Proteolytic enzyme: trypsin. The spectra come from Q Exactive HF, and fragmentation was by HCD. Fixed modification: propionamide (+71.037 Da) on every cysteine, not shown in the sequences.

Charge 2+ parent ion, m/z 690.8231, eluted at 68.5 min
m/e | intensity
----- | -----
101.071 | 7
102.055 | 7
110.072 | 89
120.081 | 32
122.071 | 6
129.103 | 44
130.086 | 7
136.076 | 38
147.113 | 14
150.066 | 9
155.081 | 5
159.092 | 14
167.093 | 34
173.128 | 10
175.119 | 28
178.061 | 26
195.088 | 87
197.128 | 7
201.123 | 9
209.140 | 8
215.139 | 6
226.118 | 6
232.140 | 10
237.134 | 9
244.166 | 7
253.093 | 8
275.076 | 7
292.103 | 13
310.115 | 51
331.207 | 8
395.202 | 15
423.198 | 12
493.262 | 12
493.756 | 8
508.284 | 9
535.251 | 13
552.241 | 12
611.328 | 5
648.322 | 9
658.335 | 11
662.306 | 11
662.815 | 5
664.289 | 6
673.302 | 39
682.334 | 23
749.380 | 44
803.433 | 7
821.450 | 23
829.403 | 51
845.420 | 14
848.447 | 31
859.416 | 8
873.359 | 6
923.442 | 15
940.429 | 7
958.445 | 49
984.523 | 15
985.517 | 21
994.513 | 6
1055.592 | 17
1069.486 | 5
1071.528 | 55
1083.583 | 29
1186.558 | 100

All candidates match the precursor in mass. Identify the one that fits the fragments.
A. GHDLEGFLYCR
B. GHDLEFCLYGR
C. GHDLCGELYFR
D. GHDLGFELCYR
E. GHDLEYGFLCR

Best fit: B
Matched fragment ions of the b and y series: 10 for A, 15 for B, 8 for C, 8 for D and 10 for E.

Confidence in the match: 99%
What each peak is: 175.12 y1, 232.14 y2, 395.20 y3, 508.28 y4, 682.33 y5, 829.40 y6, 958.45 y7, 1071.53 y8, 1186.56 y9, 662.31 y10++, 195.09 b2, 310.12 b3, 423.20 b4, 552.24 b5, 873.36 b7, 940.43 y7-H2O, 292.10 b3-H2O, 167.09 a2, 253.09 internal HD, 102.06 Imm-E, 110.07 Imm-H, 120.08 Imm-F, 136.08 Imm-Y